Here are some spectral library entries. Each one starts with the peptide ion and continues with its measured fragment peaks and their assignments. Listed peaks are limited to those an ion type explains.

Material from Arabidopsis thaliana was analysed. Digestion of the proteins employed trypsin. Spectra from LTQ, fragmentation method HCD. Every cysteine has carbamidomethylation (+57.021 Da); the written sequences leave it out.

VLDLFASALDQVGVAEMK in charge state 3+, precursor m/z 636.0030
101.071	12 imm(Q)
120.081	34 imm(F)
129.102	27 y1-H2O
130.086	8 y1-NH3
147.113	16 y1
185.164	50 a2
213.159	26 b2
228.134	10 int GVA
278.152	38 y2
300.153	9 int ALD
327.201	7 int VGVA
328.186	36 b3
332.198	5 int LFA
342.202	6 int LDL
357.176	19 int LDQ
376.185	14 int DLF
387.187	7 int SALD
389.186	12 y3-H2O
407.195	10 y3
413.275	5 a4
419.226	5 int LFAS
422.223	7 y8-H2O^2
441.271	7 b4
447.223	9 int DLFA
478.232	28 y4
577.299	9 y5
634.321	100 y6
659.375	8 b6
728.396	10 b7-H2O
733.390	31 y7
799.440	7 b8-H2O
817.448	10 b8
844.422	11 y8-NH3
861.448	9 y8
976.476	19 y9
1089.560	7 y10
ID confidence: almost certain, 99%

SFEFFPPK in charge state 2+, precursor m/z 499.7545
102.055	4 imm(E)
120.081	100 imm(F)
129.102	10 y1-H2O
130.086	5 y1-NH3
147.112	11 y1
207.112	64 a2
217.133	2 int FP-CO
226.154	2 y2-H2O
235.107	12 b2
244.165	11 y2
245.127	2 int FP
249.122	4 int FE-CO
267.148	25 int FF-CO
277.118	4 int FE
295.143	9 int FF
323.206	2 y3-H2O
341.217	46 y3
364.148	4 b3
424.186	1 int FEF
447.232	2 y7-H2O^2
488.283	5 y4
635.358	4 y5
746.381	2 y6-H2O
764.396	12 y6
ID confidence: almost certain, 99%

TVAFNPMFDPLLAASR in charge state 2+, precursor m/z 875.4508
120.081	40 imm(F)
171.113	4 int VA
173.128	50 a2
175.119	10 y1
183.112	4 b2-H2O
183.149	5 int PL-CO
191.117	15 int AF-CO
199.180	12 int LL-CO
201.123	71 b2
211.143	6 int PL
212.102	5 int NP
219.112	20 int AF
227.175	8 int LL
244.165	3 a3
254.149	6 b3-H2O
262.118	16 int FN
262.150	7 y2
272.159	66 b3
333.154	17 int AFN
333.189	7 y3
343.144	5 int NPM
376.165	3 int PMF
391.235	10 a4
404.225	14 y4
419.227	9 b4
491.194	16 int PMFD
515.258	7 b5-H2O
516.243	9 b5-NH3
533.274	6 b5
552.281	4 y10-NH3^2
609.320	21 y11^2
613.301	4 b6-NH3
727.444	100 y7
842.473	21 y8
989.541	24 y9
1103.558	13 y10-NH3
1120.578	11 y10
1217.631	90 y11
1331.673	19 y12
1478.738	5 y13
ID confidence: almost certain, 99%